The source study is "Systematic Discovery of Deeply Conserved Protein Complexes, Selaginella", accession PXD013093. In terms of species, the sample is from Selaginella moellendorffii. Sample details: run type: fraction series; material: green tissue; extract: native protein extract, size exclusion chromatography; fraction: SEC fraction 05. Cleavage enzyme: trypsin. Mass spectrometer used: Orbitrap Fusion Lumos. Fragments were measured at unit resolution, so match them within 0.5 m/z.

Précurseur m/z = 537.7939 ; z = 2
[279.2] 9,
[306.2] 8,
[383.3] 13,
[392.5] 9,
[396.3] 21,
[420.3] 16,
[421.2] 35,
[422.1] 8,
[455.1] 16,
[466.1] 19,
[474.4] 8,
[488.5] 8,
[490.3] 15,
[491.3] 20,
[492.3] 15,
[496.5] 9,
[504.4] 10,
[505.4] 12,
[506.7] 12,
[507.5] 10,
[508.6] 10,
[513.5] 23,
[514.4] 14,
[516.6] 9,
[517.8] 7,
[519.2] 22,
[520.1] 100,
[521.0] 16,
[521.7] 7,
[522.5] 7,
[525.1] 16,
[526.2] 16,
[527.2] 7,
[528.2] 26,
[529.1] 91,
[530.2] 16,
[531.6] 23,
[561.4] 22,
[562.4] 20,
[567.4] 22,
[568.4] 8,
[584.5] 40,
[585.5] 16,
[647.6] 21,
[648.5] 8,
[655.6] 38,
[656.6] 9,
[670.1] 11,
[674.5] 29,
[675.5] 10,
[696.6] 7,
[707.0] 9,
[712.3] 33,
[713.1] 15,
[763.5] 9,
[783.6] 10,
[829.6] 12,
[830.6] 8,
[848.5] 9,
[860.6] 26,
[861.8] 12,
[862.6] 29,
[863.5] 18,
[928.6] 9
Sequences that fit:
1) LTSVIAEDAR 99%
Elemental formula: C45H79N13O17
Matched intensity: 25%
Bond coverage: 5 of 9
Precursor neutral mass: 1073.573 Da
Matched peaks:
[279.2] 9 (unassigned),
[306.2] 8 (unassigned),
[383.3] 13 (b4-H2O),
[392.5] 9 (unassigned),
[396.3] 21 (unassigned),
[420.3] 16 (unassigned),
[421.2] 35 (unassigned),
[422.1] 8 (unassigned),
[455.1] 16 (unassigned),
[466.1] 19 (unassigned),
[474.4] 8 (unassigned),
[488.5] 8 (unassigned),
[490.3] 15 (y4),
[491.3] 20 (unassigned),
[492.3] 15 (unassigned),
[496.5] 9 (b5-H2O),
[504.4] 10 (unassigned),
[505.4] 12 (unassigned),
[506.7] 12 (unassigned),
[507.5] 10 (unassigned),
[508.6] 10 (unassigned),
[513.5] 23 (unassigned),
[514.4] 14 (unassigned),
[516.6] 9 (unassigned),
[517.8] 7 (unassigned),
[519.2] 22 (unassigned),
[520.1] 100 (unassigned),
[521.0] 16 (unassigned),
[521.7] 7 (unassigned),
[522.5] 7 (unassigned),
[525.1] 16 (unassigned),
[526.2] 16 (unassigned),
[527.2] 7 (unassigned),
[528.2] 26 (unassigned),
[529.1] 91 (precursor-H2O++),
[530.2] 16 (unassigned),
[531.6] 23 (unassigned),
[561.4] 22 (y5),
[562.4] 20 (unassigned),
[567.4] 22 (b6-H2O),
[568.4] 8 (b6-H2O isotope),
[584.5] 40 (unassigned),
[585.5] 16 (unassigned),
[647.6] 21 (unassigned),
[648.5] 8 (unassigned),
[655.6] 38 (unassigned),
[656.6] 9 (unassigned),
[670.1] 11 (unassigned),
[674.5] 29 (y6),
[675.5] 10 (y6 isotope),
[696.6] 7 (b7-H2O),
[707.0] 9 (unassigned),
[712.3] 33 (unassigned),
[713.1] 15 (unassigned),
[763.5] 9 (unassigned),
[783.6] 10 (unassigned),
[829.6] 12 (b8),
[830.6] 8 (b8 isotope),
[848.5] 9 (unassigned),
[860.6] 26 (y8),
[861.8] 12 (y8 isotope),
[862.6] 29 (unassigned),
[863.5] 18 (unassigned),
[928.6] 9 (unassigned)